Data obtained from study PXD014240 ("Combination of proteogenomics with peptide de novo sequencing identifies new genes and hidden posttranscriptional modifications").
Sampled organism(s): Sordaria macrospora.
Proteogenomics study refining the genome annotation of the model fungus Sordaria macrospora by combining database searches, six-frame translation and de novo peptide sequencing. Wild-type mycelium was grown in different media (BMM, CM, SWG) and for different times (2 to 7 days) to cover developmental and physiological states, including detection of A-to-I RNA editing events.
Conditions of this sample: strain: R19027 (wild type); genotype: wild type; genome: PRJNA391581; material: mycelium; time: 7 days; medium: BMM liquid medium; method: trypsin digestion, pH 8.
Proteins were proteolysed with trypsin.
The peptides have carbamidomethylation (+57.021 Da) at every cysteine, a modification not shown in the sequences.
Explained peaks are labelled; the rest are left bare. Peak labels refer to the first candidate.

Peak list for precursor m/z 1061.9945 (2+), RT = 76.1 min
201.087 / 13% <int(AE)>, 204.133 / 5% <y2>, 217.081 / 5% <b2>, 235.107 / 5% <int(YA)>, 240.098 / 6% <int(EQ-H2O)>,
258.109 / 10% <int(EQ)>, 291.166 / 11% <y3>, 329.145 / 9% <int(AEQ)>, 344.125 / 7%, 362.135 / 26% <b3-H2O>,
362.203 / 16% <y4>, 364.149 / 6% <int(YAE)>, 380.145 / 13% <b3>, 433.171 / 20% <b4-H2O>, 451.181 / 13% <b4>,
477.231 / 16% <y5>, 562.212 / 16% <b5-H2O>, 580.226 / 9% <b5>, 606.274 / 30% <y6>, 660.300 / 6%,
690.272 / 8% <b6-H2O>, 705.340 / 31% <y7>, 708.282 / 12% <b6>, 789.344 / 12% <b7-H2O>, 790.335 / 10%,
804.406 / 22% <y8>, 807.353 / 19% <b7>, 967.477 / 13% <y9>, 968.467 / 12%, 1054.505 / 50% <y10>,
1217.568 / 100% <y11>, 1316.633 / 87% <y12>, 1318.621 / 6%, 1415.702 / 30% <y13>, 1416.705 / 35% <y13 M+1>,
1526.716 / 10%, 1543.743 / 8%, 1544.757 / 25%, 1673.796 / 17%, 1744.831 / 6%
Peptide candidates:
1. ESYAEQVVYSYVVEDASGK	99%
Mods: none
Elemental formula: C94H139N21O35
Precursor mass error: +0.1 ppm
Protein: Glycylpeptide N-tetradecanoyltransferase (SMACR_07452, A0A8S8ZCQ8)
Order taken from the database: E1-S2, G18-K19